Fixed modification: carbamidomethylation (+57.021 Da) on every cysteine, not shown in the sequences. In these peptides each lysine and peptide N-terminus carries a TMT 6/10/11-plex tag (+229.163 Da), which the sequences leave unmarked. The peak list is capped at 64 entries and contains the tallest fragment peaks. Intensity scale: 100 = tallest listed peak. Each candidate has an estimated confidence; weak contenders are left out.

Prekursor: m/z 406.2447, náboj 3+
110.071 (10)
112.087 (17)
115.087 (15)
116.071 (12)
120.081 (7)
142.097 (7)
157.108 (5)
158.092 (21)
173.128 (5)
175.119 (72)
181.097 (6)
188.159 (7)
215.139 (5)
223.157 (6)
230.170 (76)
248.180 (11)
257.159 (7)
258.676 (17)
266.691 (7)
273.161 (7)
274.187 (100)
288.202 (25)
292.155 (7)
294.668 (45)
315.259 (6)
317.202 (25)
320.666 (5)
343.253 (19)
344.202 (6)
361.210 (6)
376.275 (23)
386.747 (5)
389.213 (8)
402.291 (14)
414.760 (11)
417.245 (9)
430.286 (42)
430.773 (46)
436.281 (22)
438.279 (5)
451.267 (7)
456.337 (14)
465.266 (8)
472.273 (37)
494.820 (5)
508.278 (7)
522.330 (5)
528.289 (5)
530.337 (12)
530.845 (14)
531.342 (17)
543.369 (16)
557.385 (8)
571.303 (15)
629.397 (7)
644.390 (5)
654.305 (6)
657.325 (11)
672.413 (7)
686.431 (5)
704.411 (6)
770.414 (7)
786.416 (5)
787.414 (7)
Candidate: SILERDVR
Probability correct: 90%
Runners-up: RSDVIEIR (5%)
Different peptides fit this precursor.
Modifications: only the fixed ones; Theoretical neutral mass: 1215.7138 Da; Precursor error: -1.3 ppm; Explained intensity: 50%; Bond coverage: 7 of 7
Fragment matches for the first candidate: y1 at 175.119, y2 at 274.187, y3 at 389.213, y4^2 at 273.161, b1 at 317.202, b2 at 430.286, b3 at 543.369, b4 at 672.413, b5^2 at 414.760, b6^2 at 472.273, y1-18 at 157.108, y1-17 at 158.092, y2-17 at 257.159, y4-17 at 528.289, y5-17 at 657.325, y6-17 at 770.414, a2 at 402.291, imm. R-17 at 112.087, tag ion at 230.170

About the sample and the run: Peptides were generated by digestion with trypsin.